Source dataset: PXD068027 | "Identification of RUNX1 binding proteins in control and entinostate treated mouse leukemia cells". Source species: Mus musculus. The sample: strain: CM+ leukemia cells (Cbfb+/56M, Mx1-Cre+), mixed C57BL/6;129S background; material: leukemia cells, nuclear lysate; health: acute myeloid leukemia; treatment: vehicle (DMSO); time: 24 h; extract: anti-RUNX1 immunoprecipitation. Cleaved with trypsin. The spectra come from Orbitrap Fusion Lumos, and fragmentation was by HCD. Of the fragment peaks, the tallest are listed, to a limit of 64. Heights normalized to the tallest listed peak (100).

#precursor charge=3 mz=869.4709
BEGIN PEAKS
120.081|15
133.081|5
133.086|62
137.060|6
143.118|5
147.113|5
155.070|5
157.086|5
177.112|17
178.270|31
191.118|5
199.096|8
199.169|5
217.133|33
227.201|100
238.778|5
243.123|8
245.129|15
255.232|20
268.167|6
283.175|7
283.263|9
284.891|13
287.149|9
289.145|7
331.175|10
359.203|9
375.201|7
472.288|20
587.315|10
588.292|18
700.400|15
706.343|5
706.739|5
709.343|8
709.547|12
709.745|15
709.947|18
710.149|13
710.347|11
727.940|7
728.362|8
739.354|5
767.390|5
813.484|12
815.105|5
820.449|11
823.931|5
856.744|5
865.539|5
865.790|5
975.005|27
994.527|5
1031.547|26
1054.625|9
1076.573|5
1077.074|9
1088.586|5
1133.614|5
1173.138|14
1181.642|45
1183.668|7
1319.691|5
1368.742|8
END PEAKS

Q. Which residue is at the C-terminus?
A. R, that is, arginine.

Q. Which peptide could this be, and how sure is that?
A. FPPLGTLFDHLNAEQLILDLPSR (very strong, 99%)

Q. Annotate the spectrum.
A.
| m/z | ion |
|---|---|
| 120.081 | imm F |
| 217.133 | a2+ |
| 245.129 | b2+ |
| 268.167 | PLG internal |
| 359.203 | y3+ |
| 472.288 | y4+ |
| 587.315 | y5+ |
| 700.400 | y6+ |
| 813.484 | y7+ |
| 820.449 | y22+++ |
| 1054.625 | y9+ |
| 1076.573 | y19++ |
| 1077.074 | y19++ isotope |
| 1173.138 | b21++ |
| 1181.642 | y21++ |
| 1183.668 | y10+ |
| 1368.742 | y12+ |